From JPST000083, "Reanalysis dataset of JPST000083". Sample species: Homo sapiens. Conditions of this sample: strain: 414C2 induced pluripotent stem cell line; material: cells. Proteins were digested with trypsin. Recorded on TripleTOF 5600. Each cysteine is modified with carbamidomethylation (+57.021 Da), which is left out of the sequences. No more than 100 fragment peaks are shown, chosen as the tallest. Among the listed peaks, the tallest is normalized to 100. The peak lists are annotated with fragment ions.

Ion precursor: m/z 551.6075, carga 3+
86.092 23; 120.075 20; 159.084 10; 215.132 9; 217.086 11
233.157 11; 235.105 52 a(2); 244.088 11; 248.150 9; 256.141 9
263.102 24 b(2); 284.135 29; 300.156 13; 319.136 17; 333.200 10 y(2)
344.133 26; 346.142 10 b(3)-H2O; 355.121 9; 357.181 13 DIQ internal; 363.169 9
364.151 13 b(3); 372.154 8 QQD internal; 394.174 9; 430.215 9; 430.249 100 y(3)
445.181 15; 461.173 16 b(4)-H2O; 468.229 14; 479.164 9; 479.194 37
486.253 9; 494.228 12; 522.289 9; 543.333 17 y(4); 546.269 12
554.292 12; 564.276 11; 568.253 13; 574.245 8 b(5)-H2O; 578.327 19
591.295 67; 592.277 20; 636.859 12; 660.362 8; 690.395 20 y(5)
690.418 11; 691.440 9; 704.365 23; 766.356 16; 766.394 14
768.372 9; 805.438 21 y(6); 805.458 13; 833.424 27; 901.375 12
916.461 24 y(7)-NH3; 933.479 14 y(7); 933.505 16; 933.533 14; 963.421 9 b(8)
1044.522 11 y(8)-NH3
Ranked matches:
- DFTDIQQDFLPWK: 99%
Modified residues: none
Molecular formula: C78H109N17O23
Matched intensity: 36%
Bond coverage: 8 of 12
Source protein: Metastasis-associated protein MTA1 (MTA1, Q13330)
Protein positions: 306-318
Taxon: Homo sapiens
Precursor neutral mass: 1651.801 Da
Order taken from the database: D1-F2, D4-Q6, W12-K13